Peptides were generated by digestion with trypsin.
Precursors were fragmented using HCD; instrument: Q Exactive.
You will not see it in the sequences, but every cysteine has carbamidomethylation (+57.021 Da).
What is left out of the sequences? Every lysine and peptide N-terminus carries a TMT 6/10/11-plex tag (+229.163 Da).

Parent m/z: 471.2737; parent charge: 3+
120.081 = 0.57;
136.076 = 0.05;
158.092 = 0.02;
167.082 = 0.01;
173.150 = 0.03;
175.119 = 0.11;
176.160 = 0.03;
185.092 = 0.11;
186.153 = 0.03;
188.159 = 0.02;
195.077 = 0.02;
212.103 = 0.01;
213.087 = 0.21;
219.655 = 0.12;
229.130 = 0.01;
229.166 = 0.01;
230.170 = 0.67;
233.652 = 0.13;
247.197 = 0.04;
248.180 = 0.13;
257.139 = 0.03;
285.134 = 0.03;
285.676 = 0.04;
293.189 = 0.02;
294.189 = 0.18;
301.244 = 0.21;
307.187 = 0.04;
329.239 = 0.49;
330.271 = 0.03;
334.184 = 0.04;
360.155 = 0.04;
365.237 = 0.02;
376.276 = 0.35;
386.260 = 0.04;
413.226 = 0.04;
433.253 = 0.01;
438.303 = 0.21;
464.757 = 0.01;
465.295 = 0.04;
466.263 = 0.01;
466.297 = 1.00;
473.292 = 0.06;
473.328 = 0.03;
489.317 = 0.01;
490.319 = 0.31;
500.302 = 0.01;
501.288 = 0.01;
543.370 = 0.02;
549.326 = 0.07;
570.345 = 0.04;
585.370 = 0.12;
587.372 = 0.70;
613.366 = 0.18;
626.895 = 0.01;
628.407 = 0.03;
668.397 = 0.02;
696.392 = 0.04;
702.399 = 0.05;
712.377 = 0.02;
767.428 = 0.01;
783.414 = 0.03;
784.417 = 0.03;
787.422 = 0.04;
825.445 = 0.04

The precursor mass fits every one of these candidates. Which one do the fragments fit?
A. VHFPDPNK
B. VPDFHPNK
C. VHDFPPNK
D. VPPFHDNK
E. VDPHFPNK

A
Matched b and y fragment ions: 12 for A, 7 for B, 9 for C, 3 for D and 7 for E.

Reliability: very strong
Fragment matches:
| m/z | ion |
|---|---|
| 376.276 | y1 +K |
| 490.319 | y2 +N |
| 587.372 | y3 +P |
| 294.189 | y3^2 |
| 702.399 | y4 +D |
| 329.239 | b1 +V |
| 466.297 | b2 +H |
| 233.652 | b2^2 |
| 613.366 | b3 +F |
| 307.187 | b3^2 |
| 825.445 | b5 +PD |
| 413.226 | b5^2 |
| 473.292 | y2-NH3 |
| 570.345 | y3-NH3 |
| 285.676 | y3-NH3^2 |
| 464.757 | y6-H2O^2 |
| 301.244 | a1 |
| 438.303 | a2 |
| 585.370 | a3 |
| 185.092 | internal-PD-CO |
| 212.103 | internal-PN |
| 213.087 | internal-PD |
| 257.139 | internal-HF-CO |
| 285.134 | internal-HF |
| 360.155 | internal-FPD |
| 120.081 | imm(F) |
| 230.170 | tag ion |